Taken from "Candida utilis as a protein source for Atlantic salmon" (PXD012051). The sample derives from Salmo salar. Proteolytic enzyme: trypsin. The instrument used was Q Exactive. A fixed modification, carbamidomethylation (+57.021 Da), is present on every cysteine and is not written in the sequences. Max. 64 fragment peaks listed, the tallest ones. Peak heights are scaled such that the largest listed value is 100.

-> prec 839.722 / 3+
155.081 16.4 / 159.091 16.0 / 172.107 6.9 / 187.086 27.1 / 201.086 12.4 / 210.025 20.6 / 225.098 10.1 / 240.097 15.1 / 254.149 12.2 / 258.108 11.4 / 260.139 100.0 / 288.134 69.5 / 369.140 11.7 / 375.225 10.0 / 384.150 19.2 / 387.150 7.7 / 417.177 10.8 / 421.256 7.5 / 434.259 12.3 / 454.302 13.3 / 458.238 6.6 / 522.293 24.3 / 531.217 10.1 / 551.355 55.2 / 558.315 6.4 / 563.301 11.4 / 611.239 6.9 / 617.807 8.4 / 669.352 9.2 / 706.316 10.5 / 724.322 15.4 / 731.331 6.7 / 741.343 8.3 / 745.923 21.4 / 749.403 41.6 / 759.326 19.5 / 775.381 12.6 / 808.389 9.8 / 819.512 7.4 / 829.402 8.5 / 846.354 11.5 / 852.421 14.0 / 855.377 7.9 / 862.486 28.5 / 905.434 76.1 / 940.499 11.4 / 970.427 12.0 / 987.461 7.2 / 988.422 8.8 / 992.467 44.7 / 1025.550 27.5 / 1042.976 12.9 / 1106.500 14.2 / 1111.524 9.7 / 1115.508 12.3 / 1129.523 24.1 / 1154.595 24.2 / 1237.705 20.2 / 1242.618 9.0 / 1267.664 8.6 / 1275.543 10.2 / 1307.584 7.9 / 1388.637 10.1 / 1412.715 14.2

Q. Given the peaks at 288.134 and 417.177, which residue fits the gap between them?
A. Peak-to-peak difference 129.043; matches glutamate (E), residue mass 129.043.

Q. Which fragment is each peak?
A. 375.225 y(3); 522.293 y(4); 808.389 y(7); 905.434 y(8); 992.467 y(9); 1129.523 y(10); 1242.618 y(11); 1412.715 y(13); 775.381 y(14)++; 1115.508 y(19)++; 288.134 b(2); 417.177 b(3); 1275.543 b(10); 1388.637 b(11); 855.377 b(14)++; 1111.524 y(10)-H2O; 669.352 y(12)-H2O++; 1106.500 y(19)-H2O++; 260.139 a(2); 155.081 PG internal; 225.098 HS internal; 240.097 EQ-H2O internal; 258.108 EQ internal; 369.140 EQE-H2O internal; 384.150 PGND internal; 387.150 EQE internal; 421.256 HGLI internal; 531.217 PGNDF internal; 159.091 immonium W

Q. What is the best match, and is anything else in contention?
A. TWEQEMYHGLIHSPGNDFIDK (prob. 0.99)